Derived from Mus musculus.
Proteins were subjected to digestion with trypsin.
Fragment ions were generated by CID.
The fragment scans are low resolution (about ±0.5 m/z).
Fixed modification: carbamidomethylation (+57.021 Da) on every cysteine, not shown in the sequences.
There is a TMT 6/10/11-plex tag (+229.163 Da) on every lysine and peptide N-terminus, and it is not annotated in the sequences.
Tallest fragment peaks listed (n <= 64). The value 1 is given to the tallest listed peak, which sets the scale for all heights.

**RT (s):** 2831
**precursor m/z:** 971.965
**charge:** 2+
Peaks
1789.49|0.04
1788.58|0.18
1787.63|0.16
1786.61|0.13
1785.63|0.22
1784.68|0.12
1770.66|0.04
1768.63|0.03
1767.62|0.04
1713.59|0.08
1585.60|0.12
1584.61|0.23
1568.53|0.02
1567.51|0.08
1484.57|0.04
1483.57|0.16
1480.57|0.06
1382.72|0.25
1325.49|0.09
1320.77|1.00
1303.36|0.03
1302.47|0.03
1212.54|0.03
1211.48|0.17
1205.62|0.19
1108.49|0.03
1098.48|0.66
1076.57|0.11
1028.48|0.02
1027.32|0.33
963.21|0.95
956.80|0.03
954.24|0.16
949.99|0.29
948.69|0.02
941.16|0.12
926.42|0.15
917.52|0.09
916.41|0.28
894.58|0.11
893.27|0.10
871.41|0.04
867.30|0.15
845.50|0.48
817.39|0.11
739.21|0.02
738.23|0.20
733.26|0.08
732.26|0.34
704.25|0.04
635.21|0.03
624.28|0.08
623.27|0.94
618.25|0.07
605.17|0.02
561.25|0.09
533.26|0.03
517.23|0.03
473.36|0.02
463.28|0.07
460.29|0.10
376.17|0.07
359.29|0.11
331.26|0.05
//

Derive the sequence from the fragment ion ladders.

Precursor m/z 971.965, charge 2+, neutral mass 1941.915 Da.

y series | from C-terminus | start H2O + H+ (19.018):
y1 376.17: +357.15 = K(+229.16)
y2 463.28: +87.11 = S
y3 623.27: +159.99 = C(+57.02)
y4 738.23: +114.96 = D
y5 867.30: +129.07 = E
y6 1027.32: +160.02 = C(+57.02)
y7 1098.48: +71.16 = A
y8 1211.48: +113.00 = L/I
y9 1325.49: +114.01 = N
y10 1382.72: +57.23 = G
y11 1483.57: +100.85 = T
y12 1584.61: +101.04 = T
Between the last y ion and the whole peptide (MH+): 358.31 = E with the terminal +229.16

b series, reading in from the N-terminus, initial value a proton (1.007):
b2 460.29: +459.28 = possibly D + D, or E + T, or M + V, after taking off the terminal +229.16
b3 561.25: +100.96 = T
b4 618.25: +57.00 = G
b5 732.26: +114.01 = N
b6 845.50: +113.24 = L/I
b7 916.41: +70.91 = A
b8 1076.57: +160.16 = C(+57.02)
b9 1205.62: +129.05 = E
b11 1480.57: +274.95 = possibly C(+57.02) + D, or F + Q, or M(+15.99) + Q
b12 1567.51: +86.94 = S
Delta mass, final b ion to full peptide (MH+ minus water): 357.40 = K(+229.16)

ETTGNIACEDCSK matches; calculated mass 1941.918 Da. The mass differences alone cannot distinguish L from I.

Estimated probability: 99%
Labelled peaks:
parent-H2O^2 963.21
y3 623.27
y7 1098.48
b6 845.50
b5 732.26
y6 1027.32
b7 916.41
y10 1382.72
y12 1584.61
y4 738.23
b9 1205.62
y8 1211.48
y11 1483.57
y5 867.30
y12 13C 1585.60
b1 or y1-NH3 359.29
b8 1076.57
a6 817.39
b2 460.29
b7 13C 917.52
b3 561.25
y9 1325.49
b5 13C 733.26
b12 1567.51
y3 13C 624.28
y1 376.17
y2 463.28
b4 618.25
b11 1480.57
a1 331.26
a5 704.25
y11 13C 1484.57
y8 13C 1212.54
b10-NH3 1303.36
a3 533.26
b10-H2O 1302.47
y6 13C 1028.48
y3-H2O 605.17
y4 13C 739.21
b12 13C 1568.53